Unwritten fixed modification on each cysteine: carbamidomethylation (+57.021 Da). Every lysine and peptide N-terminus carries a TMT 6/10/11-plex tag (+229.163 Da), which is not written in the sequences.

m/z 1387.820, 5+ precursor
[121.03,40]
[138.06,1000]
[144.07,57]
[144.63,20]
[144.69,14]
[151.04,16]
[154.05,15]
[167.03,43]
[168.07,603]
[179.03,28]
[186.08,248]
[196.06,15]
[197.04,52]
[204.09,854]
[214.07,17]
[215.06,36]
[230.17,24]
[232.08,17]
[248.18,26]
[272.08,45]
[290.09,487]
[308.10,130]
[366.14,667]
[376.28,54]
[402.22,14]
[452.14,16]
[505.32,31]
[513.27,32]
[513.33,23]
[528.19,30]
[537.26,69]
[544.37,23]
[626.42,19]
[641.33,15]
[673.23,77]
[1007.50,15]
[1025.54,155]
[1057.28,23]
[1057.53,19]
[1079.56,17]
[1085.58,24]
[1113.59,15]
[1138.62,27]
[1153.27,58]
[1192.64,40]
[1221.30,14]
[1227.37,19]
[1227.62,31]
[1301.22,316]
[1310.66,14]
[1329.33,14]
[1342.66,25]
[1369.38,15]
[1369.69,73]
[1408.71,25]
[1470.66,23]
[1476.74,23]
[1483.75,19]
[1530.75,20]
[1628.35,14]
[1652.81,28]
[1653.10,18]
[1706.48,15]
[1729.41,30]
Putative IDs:
#1 GDTHTQILEGLQFNLTQTSEADIHK carrying about 3680 Da of N-glycan of unsettled composition - 90%
Observed mass: 6934.064 Da
Ions assigned: y1 at 376.28 | y2 at 513.33 | y3 at 626.42 | b2 at 402.22 | b10²⁺ at 641.33 | HexNAc fragment oxonium at 138.06 | HexNAc fragment oxonium at 144.07 | HexNAc-2H2O oxonium at 168.07 | HexNAc-H2O oxonium at 186.08 | HexNAc oxonium at 204.09 | HexHexNAc oxonium at 366.14 | Hex2HexNAc oxonium at 528.19 | Y0³⁺ at 1085.58 | Y1³⁺ at 1153.27 | Y1²⁺ at 1729.41 | whole tag at 230.17

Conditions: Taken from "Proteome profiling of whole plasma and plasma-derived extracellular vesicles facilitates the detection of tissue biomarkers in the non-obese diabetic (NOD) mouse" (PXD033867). organism=Mus musculus. Digestion protease: trypsin. Measured on Q Exactive HF (HCD).